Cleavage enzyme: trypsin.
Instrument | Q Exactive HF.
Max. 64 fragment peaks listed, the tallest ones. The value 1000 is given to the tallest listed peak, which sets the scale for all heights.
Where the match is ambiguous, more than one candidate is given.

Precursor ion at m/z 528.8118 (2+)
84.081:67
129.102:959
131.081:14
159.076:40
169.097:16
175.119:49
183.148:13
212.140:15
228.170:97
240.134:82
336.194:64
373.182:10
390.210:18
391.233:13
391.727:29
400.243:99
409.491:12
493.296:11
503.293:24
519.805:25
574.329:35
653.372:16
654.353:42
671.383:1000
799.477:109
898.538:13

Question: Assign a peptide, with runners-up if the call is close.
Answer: ASVKPALSQR, 99%

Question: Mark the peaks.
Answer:
175.119 y1
390.210 y3
503.293 y4
574.329 y5
671.383 y6
336.194 y6 2+
799.477 y7
400.243 y7 2+
898.538 y8
493.296 y9 2+
159.076 b2
373.182 y3-NH3
653.372 y6-H2O
654.353 y6-NH3
391.233 y7-H2O 2+
391.727 y7-NH3 2+
240.134 b3-H2O
131.081 a2
519.805 p-H2O 2+
169.097 internal PA
228.170 internal VK
84.081 imm. K-NH3

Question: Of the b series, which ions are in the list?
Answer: b2.